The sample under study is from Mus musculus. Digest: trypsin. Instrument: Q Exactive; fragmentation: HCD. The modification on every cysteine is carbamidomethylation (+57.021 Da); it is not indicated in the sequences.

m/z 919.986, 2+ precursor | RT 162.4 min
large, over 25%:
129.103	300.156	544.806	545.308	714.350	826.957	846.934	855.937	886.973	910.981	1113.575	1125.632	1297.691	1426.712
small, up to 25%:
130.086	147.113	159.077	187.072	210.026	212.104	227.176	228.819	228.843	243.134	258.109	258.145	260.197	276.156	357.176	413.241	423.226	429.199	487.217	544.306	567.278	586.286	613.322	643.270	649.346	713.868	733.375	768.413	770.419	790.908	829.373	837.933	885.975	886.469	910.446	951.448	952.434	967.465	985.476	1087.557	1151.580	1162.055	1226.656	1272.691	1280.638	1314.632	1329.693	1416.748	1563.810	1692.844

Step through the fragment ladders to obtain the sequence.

The 2+ precursor at m/z 919.986 corresponds to a neutral mass of 1837.957 Da.

From the C-terminus, the y series, with water plus one proton (19.018) as its origin:
y1 147.113: +128.095 = K
y2 276.156: +129.043 = E
y3 423.226: +147.070 = F
y5 567.278: +144.052 = perhaps G + S (order unknown)
y6 714.350: +147.072 = F
y7 829.373: +115.023 = D
y8 985.476: +156.103 = R
y9 1113.575: +128.099 = K
y10 1226.656: +113.081 = L/I
y11 1297.691: +71.035 = A
Remainder from the last y ion to MH+: 541.27 = unidentified residues

From a start of one proton (1.007), the b ions read from the N-terminal end:
b? 187.072: +186.065 = perhaps W, or A + D, or E + G (order unknown)
b? 300.156: +113.084 = L/I
b? 413.241: +113.085 = L/I
b? 613.322: +200.081 = perhaps A + E (order unknown)
b? 1125.632: +512.310 = unidentified residues
b? 1272.691: +147.059 = F
b? 1416.748: +144.057 = perhaps G + S (order unknown)
b? 1563.810: +147.062 = F
b? 1692.844: +129.034 = E
Taking water and the last b ion from MH+ leaves 128.11 = K

The complement of y 1297.691 lies 129.04 from b 413.241: E

These singly charged ions give only part of the sequence: <gap 186.065>LLEALKRDF<gap 144.057>FEK. Any L could be I.

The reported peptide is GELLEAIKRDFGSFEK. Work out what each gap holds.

186.065 Da is GE, whose residues add up to 186.064.
144.057 Da is GS, whose residues add up to 144.053.
Total: 1837.957 Da calculated, 1837.957 Da from the precursor.

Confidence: secure
Fragment assignments: [(129.103, "y1-18"), (130.086, "y1-17"), (147.113, "y1"), (159.077, "a2"), (187.072, "b2"), (227.176, "int LL"), (243.134, "int EL"), (258.145, "y2-18"), (276.156, "y2"), (300.156, "b3"), (413.241, "b4"), (423.226, "y3"), (567.278, "y5"), (613.322, "b6"), (649.346, "y11(2+)"), (713.868, "y12(2+)"), (714.350, "y6"), (770.419, "y13(2+)"), (826.957, "y14(2+)"), (829.373, "y7"), (837.933, "b15-18(2+)"), (846.934, "b15(2+)"), (910.981, "parent-18(2+)"), (967.465, "y8-18"), (985.476, "y8"), (1113.575, "y9"), (1125.632, "b10"), (1226.656, "y10"), (1272.691, "b11"), (1297.691, "y11"), (1416.748, "b13"), (1426.712, "y12"), (1563.810, "b14"), (1692.844, "b15")]